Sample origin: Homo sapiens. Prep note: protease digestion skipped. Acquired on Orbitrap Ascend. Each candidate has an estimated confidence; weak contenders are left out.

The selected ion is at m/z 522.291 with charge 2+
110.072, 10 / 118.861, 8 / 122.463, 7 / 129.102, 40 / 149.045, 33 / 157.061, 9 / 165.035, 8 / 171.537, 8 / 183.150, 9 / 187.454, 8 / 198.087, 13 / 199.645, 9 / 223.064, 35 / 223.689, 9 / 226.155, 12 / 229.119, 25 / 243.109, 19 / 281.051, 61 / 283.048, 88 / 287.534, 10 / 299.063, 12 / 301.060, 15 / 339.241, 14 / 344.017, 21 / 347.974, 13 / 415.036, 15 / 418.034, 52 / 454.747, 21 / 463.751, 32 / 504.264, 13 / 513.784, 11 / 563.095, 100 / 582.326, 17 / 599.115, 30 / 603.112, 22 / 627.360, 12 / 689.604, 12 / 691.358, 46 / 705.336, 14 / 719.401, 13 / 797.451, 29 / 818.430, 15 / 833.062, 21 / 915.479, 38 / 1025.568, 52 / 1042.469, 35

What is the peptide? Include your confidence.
{"KPIGADSKEV": "99%"}

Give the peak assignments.
226.155 b2; 229.119 y2-H2O; 339.241 b3; 454.747 b9-H2O^2; 463.751 b9^2; 582.326 b6; 705.336 y7; 797.451 b8; 818.430 y8; 915.479 y9

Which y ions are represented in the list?
y7, y8 and y9.

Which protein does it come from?
Four and a half LIM domains protein 1 (FHL1, Q13642), residues 45 to 54.

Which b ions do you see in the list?
b2, b3, b6, b8 and b9.